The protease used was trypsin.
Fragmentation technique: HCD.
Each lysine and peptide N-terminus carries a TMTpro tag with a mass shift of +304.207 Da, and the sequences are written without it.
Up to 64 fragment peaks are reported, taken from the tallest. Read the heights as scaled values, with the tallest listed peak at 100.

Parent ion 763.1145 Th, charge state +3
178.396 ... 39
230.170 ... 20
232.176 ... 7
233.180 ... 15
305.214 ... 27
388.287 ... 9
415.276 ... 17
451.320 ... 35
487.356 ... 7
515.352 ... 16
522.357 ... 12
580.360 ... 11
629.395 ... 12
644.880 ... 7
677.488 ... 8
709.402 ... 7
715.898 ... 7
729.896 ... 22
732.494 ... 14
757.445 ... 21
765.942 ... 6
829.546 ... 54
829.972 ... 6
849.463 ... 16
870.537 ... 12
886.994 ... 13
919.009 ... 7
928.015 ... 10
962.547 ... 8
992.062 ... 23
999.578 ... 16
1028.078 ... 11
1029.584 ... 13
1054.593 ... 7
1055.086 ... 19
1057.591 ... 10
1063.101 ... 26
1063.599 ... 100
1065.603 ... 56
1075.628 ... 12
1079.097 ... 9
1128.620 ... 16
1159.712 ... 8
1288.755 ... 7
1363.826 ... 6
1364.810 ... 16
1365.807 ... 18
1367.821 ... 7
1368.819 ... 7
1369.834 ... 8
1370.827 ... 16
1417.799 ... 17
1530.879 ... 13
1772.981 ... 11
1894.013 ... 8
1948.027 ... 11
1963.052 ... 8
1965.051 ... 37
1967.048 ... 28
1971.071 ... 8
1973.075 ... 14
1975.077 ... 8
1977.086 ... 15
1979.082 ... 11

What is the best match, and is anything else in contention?
PLNQLEESSRPPLAK - 99%

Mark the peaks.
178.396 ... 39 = unknown
230.170 ... 20 = unknown
232.176 ... 7 = unknown
233.180 ... 15 = unknown
305.214 ... 27 = intact tag
388.287 ... 9 = unknown
415.276 ... 17 = y5++
451.320 ... 35 = y1+
487.356 ... 7 = a2+
515.352 ... 16 = b2+
522.357 ... 12 = y2+
580.360 ... 11 = y8++
629.395 ... 12 = b3+
644.880 ... 7 = y9++
677.488 ... 8 = unknown
709.402 ... 7 = y10++
715.898 ... 7 = unknown
729.896 ... 22 = b10++
732.494 ... 14 = y4+
757.445 ... 21 = b4+
765.942 ... 6 = y11++
829.546 ... 54 = y5+
829.972 ... 6 = y12++
849.463 ... 16 = unknown
870.537 ... 12 = b5+
886.994 ... 13 = y13++
919.009 ... 7 = b14++
928.015 ... 10 = unknown
962.547 ... 8 = unknown
992.062 ... 23 = unknown
999.578 ... 16 = b6+
1028.078 ... 11 = unknown
1029.584 ... 13 = unknown
1054.593 ... 7 = unknown
1055.086 ... 19 = unknown
1057.591 ... 10 = unknown
1063.101 ... 26 = unknown
1063.599 ... 100 = unknown
1065.603 ... 56 = unknown
1075.628 ... 12 = unknown
1079.097 ... 9 = unknown
1128.620 ... 16 = b7+
1159.712 ... 8 = y8+
1288.755 ... 7 = y9+
1363.826 ... 6 = unknown
1364.810 ... 16 = unknown
1365.807 ... 18 = unknown
1367.821 ... 7 = unknown
1368.819 ... 7 = unknown
1369.834 ... 8 = unknown
1370.827 ... 16 = unknown
1417.799 ... 17 = y10+
1530.879 ... 13 = y11+
1772.981 ... 11 = y13+
1894.013 ... 8 = unknown
1948.027 ... 11 = unknown
1963.052 ... 8 = unknown
1965.051 ... 37 = unknown
1967.048 ... 28 = unknown
1971.071 ... 8 = unknown
1973.075 ... 14 = unknown
1975.077 ... 8 = unknown
1977.086 ... 15 = unknown
1979.082 ... 11 = unknown

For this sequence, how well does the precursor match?
The calculated m/z comes out at 763.1137, for an error of +1.0 ppm.

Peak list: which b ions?
b2, b3, b4, b5, b6, b7, b10 and b14.

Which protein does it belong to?
Heat shock protein 42 (HSP42, Q12329), residues 197 to 211.